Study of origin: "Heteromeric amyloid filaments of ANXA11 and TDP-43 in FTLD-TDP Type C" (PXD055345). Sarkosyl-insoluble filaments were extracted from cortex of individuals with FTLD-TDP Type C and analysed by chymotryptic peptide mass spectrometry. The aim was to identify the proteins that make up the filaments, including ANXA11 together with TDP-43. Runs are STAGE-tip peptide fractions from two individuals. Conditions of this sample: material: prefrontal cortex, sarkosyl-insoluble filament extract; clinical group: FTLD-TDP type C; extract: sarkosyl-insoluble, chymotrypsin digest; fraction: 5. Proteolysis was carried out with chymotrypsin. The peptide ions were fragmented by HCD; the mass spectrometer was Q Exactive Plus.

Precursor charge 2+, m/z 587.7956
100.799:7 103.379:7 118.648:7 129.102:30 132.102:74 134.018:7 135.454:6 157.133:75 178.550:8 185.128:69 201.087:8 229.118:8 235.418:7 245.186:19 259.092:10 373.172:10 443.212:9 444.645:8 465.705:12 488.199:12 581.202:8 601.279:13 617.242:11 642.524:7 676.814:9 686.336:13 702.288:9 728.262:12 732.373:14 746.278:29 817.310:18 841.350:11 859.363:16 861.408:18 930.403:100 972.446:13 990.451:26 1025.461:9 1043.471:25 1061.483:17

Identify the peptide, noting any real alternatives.
LAEEKDEDLL
Est. probability: 99%
Other possibilities: n/a

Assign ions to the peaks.
y1+ 132.102
a2+ 157.133
b2+ 185.128
AE internal 201.087
DL internal 229.118
y2+ 245.186
EE internal 259.092
EKD internal 373.172
b4+ 443.212
b8++ 465.705
KDED internal 488.199
b6+ 686.336
y6+ 732.373
y7+ 861.408
b8+ 930.403
y8-H2O+ 972.446
y8+ 990.451
b9-H2O+ 1025.461
b9+ 1043.471
y9+ 1061.483